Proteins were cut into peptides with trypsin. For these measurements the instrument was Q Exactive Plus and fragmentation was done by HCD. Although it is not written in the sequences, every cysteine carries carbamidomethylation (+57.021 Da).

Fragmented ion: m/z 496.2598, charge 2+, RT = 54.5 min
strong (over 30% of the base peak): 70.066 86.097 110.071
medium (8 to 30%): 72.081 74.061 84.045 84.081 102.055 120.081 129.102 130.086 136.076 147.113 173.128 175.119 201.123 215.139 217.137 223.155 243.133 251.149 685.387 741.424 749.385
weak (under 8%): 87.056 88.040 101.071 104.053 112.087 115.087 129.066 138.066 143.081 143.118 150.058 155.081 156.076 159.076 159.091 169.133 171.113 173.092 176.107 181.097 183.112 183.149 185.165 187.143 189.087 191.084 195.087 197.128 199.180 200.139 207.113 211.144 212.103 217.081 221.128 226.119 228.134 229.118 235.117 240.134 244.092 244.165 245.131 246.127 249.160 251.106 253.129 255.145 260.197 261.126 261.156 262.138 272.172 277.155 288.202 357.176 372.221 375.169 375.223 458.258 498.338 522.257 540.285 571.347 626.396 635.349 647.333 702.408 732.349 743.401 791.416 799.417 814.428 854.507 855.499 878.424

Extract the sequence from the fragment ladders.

With m/z 496.2598 and charge 2+, the precursor has a neutral mass of 990.505 Da.

Series: y; read from: C-terminus; start: water plus a proton (19.018):
y1 147.113: +128.095 = K
y2 262.138: +115.025 = D
y3 375.223: +113.085 = L/I
y4 522.257: +147.034 = M(+15.99)
y6 749.385: +227.128 = a gap that could be A + R, or L/I + N, or Q + V
y7 878.424: +129.039 = E
What is left from the last y ion to MH+: 113.09 = L/I

b series (read from the N-terminus; start 1.007, a proton):
b2 243.133: +242.126 = a gap that could be E + L/I, or K + N
b3 357.176: +114.043 = N

Across the two ladders, b 357.176 to the complement of y 522.257: 113.09 = L/I

Spectrum assigned to LENLM[Oxidation]LDK (calc. 990.506 Da). Note that the steps do not separate L from I.

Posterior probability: 0.99
Ions assigned: 86.097 is imm. L/I, 129.102 is y1-H2O, 84.081 is imm. K-NH3, 215.139 is a2, 147.113 is y1, 84.045 is imm. E-H2O, 102.055 is imm. E, 243.133 is b2, 130.086 is y1-NH3, 749.385 is y6, 685.387 is y6-CH4SO, 104.053 is imm. M, 87.056 is imm. N, 375.223 is y3, 262.138 is y2, 878.424 is y7, 357.176 is b3, 814.428 is y7-CH4SO, 375.169 is int. NLM[Oxidation], 522.257 is y4, 88.040 is imm. D, 458.258 is y4-CH4SO, 571.347 is y5-CH4SO